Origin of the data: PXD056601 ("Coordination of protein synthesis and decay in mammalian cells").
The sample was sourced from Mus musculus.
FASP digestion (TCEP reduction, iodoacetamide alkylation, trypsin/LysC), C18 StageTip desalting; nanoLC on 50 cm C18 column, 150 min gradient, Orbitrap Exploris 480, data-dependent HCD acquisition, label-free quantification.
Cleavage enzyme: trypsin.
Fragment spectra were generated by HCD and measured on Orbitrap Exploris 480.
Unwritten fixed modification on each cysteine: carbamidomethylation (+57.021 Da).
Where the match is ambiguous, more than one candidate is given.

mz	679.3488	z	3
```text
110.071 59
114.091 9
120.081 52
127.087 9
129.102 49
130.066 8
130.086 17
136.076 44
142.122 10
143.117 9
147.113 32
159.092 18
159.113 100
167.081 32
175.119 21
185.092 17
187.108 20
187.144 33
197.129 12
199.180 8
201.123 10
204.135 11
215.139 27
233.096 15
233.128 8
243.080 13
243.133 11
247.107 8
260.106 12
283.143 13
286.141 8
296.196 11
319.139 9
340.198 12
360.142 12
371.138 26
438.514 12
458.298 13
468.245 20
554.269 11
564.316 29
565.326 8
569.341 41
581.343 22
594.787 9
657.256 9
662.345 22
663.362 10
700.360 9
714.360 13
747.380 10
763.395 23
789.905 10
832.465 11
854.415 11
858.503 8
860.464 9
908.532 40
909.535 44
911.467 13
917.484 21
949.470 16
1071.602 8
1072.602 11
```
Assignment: DRPGQPLFHLEHYIEGK
Probability correct: 90%
Other contenders: -
Mods: none
Calculated monoisotopic mass: 2035.0276 Da
Precursor error: -1.5 ppm
Cleavages seen: 5 of 16
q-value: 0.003
Taxon: Mus musculus
Observed mass: 2035.025 Da
Peak annotations:
  110.071 imm(H)
  120.081 imm(F)
  129.102 y1-H2O
  136.076 imm(Y)
  147.113 y1
  187.108 y2-NH3
  130.086 y1-NH3
  911.467 b8
  714.360 b12++
  554.269 b5
  204.135 y2
  747.380 b7-NH3